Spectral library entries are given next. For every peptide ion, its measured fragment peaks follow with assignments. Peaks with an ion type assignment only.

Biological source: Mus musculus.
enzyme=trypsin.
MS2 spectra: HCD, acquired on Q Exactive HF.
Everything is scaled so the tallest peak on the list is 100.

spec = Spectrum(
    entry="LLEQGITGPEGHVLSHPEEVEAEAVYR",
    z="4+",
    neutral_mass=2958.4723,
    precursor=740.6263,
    ms2=[(102.056, 5, "imm. E"), (110.071, 9, "imm. H"), (136.075, 8, "imm. Y"), (143.117, 15, "int. GI-28"), (171.112, 6, "int. GI"), (175.119, 5, "y1"), (199.180, 100, "a2"), (215.139, 6, "int. IT"), (227.102, 7, "int. PE"), (227.175, 53, "b2"), (240.097, 14, "int. EQ-18"), (243.134, 7, "int. LE"), (258.108, 10, "int. EQ"), (297.118, 13, "int. EQG-18"), (299.171, 6, "int. QGI"), (315.129, 9, "int. EQG"), (356.217, 12, "b3"), (508.288, 8, "y4"), (541.297, 6, "b5"), (646.311, 17, "y11^2+"), (708.359, 13, "y6"), (735.684, 8, "y20^3+"), (769.375, 19, "y21^3+"), (826.069, 6, "y23^3+"), (837.409, 10, "y7"), (936.469, 8, "y8"), (961.455, 8, "y17^2+"), (1065.518, 11, "y9"), (1074.507, 9, "y19^2+"), (1103.035, 10, "y20^2+"), (1153.563, 13, "y21^2+"), (1291.621, 13, "y11")]
)
Confidence: 0.99

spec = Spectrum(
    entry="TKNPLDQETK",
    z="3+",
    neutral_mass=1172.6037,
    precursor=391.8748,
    ms2=[(101.071, 6, "imm. Q"), (102.055, 9, "imm. E"), (116.071, 7, "y2-17^2+"), (129.102, 100, "y1-18"), (130.086, 16, "y1-17"), (147.112, 27, "y1"), (230.149, 22, "b2"), (248.160, 24, "y2"), (344.191, 29, "b3"), (359.193, 12, "y3-18"), (377.202, 6, "y3"), (424.217, 19, "b4-17"), (441.243, 15, "b4"), (487.254, 6, "y4-18"), (488.231, 13, "y4-17"), (505.265, 38, "y4"), (620.287, 51, "y5")]
)
Confidence: 0.99

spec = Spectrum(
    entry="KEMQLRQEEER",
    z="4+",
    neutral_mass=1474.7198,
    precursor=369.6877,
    ms2=[(101.071, 37, "imm. Q"), (102.055, 59, "imm. E"), (104.053, 33, "imm. M"), (112.087, 22, "imm. R-17"), (158.093, 15, "y1-17"), (175.119, 100, "y1"), (240.134, 53, "b2-18"), (258.146, 18, "b2"), (286.151, 18, "y2-18"), (304.162, 70, "y2"), (389.189, 13, "b3"), (415.195, 20, "y3-18"), (433.206, 11, "y3")]
)
Confidence: 0.99